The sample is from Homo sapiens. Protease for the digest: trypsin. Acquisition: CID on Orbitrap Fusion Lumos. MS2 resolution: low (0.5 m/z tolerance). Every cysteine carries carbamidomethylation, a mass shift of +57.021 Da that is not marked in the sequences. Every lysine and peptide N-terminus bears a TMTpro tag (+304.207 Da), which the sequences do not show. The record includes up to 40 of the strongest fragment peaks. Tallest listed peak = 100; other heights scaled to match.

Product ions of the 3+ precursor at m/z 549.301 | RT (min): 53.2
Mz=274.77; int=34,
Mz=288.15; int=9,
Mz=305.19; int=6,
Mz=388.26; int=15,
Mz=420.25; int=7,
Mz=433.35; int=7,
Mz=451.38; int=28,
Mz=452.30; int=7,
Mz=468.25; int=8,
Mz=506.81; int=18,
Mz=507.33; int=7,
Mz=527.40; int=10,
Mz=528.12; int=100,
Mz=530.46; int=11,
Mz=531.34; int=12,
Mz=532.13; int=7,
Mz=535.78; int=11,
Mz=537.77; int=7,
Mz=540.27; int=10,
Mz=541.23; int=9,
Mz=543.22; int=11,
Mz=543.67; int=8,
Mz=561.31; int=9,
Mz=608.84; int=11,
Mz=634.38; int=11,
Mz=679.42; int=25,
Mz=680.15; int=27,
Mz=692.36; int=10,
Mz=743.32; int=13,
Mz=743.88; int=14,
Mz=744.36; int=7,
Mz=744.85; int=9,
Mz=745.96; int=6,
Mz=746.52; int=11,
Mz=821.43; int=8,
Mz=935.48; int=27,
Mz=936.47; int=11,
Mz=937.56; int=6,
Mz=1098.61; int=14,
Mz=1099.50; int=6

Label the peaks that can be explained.
y2++ = 274.77, y1+ = 451.38, y1+ M+1 = 452.30, b5++ = 468.25, y2-H2O+ = 530.46, y2-NH3+ = 531.34, b2+ = 561.31, b3+ = 692.36, b4+ = 821.43, b5+ = 935.48, b5+ M+1 = 936.47, b6+ = 1098.61, b6+ M+1 = 1099.50

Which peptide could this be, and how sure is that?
{"QQMENYPK": "high, 99%"}